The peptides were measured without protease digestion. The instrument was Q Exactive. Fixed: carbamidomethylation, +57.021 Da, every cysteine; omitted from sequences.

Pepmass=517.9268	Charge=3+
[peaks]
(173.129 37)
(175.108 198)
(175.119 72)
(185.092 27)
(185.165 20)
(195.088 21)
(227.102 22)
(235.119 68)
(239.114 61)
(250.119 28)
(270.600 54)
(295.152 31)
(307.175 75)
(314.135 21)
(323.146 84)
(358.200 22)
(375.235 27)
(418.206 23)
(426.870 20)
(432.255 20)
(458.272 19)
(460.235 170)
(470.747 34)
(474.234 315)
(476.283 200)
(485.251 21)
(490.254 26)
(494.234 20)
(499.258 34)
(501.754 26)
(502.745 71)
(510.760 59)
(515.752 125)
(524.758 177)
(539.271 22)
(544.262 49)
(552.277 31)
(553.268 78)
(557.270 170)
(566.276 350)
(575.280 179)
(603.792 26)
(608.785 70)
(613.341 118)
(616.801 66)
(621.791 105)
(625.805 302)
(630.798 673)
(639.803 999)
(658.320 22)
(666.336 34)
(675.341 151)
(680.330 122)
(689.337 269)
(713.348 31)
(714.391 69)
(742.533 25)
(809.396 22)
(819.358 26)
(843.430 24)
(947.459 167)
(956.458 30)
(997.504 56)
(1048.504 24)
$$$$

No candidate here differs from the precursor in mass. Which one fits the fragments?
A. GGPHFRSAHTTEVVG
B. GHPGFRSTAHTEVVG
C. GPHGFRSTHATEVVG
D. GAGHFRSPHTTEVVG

D. b and y ion matches: 8 for A, 7 for B, 6 for C and 10 for D.

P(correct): 0.99
Labelled peaks: y2 (175.11), SP internal (185.09), GH internal (195.09), PH internal (235.12), HT internal (239.11), a4 (295.15), b4 (323.15), b9^2 (474.23), b10-H2O^2 (515.75), b10^2 (524.76), b11-H2O^2 (566.28), b11^2 (575.28), b12-H2O^2 (630.80), b12^2 (639.80), b13-H2O^2 (680.33), b13^2 (689.34), b7 (713.35), b9 (947.46), b10 (1048.50)